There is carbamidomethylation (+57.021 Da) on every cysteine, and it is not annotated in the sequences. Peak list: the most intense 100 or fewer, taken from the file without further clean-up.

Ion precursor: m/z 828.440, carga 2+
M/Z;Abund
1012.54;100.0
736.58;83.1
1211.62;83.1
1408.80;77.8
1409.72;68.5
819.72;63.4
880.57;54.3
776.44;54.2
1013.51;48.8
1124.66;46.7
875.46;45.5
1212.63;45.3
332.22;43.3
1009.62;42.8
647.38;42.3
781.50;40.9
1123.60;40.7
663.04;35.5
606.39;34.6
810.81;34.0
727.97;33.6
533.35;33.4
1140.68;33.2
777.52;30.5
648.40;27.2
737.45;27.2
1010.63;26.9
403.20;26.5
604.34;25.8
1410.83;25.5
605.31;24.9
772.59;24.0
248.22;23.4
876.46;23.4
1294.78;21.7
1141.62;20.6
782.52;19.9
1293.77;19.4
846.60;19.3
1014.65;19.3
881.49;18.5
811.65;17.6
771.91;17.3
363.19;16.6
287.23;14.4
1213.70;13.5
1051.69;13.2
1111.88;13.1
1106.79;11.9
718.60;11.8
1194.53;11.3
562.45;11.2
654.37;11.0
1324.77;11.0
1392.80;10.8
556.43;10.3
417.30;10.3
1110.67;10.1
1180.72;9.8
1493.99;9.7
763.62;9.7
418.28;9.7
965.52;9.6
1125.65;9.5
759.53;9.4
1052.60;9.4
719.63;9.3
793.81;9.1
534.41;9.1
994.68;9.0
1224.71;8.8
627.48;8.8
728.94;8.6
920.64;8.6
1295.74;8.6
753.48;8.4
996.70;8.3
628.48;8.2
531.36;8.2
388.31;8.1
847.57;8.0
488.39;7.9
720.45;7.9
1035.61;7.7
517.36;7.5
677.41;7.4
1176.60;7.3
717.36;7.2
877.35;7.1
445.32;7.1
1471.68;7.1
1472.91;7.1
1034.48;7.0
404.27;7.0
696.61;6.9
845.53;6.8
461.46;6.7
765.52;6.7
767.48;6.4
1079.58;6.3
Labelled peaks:
y2 248.22
b3 332.22
y3 363.19
a4 417.30
b4 445.32
a5 488.39
y5 533.35
y5 13C 534.41
y11(2+) 606.39
b6-NH3 627.48
y6 647.38
y12(2+) 663.04
y13(2+) 736.58
a7 753.48
y14(2+) 771.91
y7 776.44
y7 13C 777.52
b7 781.50
b7 13C 782.52
precursor-H2O(2+) 819.72
y8 875.46
y8 13C 876.46
b8 880.57
b8 13C 881.49
b9 1009.62
b9 13C 1010.63
y9 1012.54
y9 13C 1013.51
b10 1123.60
y10 1140.68
y10 13C 1141.62
b11 1180.72
y11 1211.62
y11 13C 1212.63
b12 1293.77
y12 1324.77
b13 1408.80
b13 13C 1409.72
y13 1471.68
Call: IAFIAQHVENGLDTK - very strong, 99%
Mods: none
Elemental formula: C74H118N20O23
Monoisotopic mass: 1654.8679 Da
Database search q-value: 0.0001
Organism: Trypanosoma brucei
Precursor neutral mass: 1654.865 Da

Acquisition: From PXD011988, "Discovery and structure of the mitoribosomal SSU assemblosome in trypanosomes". The origin of the sample is Trypanosoma brucei brucei TREU927. Experimental condition: strain: TREU927; material: affinity-purified mitoribosomal small subunit assembly intermediate. Enzymatic digestion was performed using trypsin. Data were collected on LTQ Orbitrap Elite. Expect fragment mass errors of up to 0.5 m/z.